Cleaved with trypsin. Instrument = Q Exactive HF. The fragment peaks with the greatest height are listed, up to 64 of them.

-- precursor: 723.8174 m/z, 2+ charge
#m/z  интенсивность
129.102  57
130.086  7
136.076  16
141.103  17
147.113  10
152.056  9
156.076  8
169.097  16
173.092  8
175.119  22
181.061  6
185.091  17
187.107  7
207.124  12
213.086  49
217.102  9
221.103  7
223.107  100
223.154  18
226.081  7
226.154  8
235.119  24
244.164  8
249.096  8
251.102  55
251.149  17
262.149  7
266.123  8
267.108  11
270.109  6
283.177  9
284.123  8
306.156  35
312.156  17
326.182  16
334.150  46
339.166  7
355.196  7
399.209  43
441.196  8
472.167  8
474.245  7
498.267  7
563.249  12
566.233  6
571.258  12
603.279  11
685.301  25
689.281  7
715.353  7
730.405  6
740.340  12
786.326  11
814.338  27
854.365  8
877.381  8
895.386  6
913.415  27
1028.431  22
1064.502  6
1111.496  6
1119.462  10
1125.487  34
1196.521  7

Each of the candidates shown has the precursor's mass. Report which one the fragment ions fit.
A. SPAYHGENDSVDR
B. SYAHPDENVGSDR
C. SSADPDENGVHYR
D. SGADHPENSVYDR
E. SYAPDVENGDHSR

E (SYAPDVENGDHSR). Count the b and y ions that match: 3 for A, 5 for B, 1 for C, 1 for D and 12 for E.

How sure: 0.99
Annotation:
223.107  a2
251.102  b2
213.086  PD internal
334.150  y6-H2O++
399.209  y3
1125.487  y10
913.415  y8
814.338  y7
685.301  y6
175.119  y1
1028.431  y9
185.091  PD-CO internal
312.156  PDV internal
141.103  AP-CO internal
169.097  AP internal
136.076  Y immonium
571.258  y5
563.249  y10++
284.123  APD internal
441.196  PDVE internal
262.149  y2
1196.521  y11